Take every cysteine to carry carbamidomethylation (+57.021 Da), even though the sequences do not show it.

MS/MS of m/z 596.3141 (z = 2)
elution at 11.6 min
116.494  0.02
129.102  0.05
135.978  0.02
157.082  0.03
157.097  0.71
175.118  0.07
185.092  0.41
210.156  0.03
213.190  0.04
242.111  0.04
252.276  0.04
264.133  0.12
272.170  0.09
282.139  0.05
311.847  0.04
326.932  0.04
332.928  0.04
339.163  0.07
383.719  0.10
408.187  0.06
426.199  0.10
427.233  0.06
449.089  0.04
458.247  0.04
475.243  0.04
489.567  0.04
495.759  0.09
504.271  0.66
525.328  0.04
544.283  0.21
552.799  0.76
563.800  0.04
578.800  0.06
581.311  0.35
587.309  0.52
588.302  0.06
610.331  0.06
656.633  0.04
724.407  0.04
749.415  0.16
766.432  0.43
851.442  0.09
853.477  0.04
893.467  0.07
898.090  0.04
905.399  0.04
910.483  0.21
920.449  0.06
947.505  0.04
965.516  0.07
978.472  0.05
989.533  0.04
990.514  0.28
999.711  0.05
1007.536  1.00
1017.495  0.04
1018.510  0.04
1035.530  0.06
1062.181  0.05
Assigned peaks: 157.097 a2; 175.118 y1; 185.092 b2; 242.111 PGS internal; 264.133 b3-H2O; 272.170 y2; 282.139 b3; 339.163 b4; 383.719 y7++; 408.187 b5-H2O; 426.199 b5; 427.233 y8++; 495.759 y10-NH3++; 504.271 y10++; 525.328 y4; 544.283 y11-NH3++; 552.799 y11++; 587.309 parent-H2O++; 749.415 y7-NH3; 766.432 y7; 853.477 y8; 893.467 y9-NH3; 910.483 y9; 920.449 b10; 989.533 y10-H2O; 990.514 y10-NH3; 1007.536 y10; 1017.495 b11
Best candidate: SPPGSPGSPRPR [confident, 99%]
Elemental formula: C50H82N18O16 | Theoretical neutral mass: 1190.6156 Da | Cleavages seen: 8 of 11

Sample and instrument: Conditions of this sample: run type: standard. Fragment ions were generated by HCD. These are synthetic peptides, not a digest.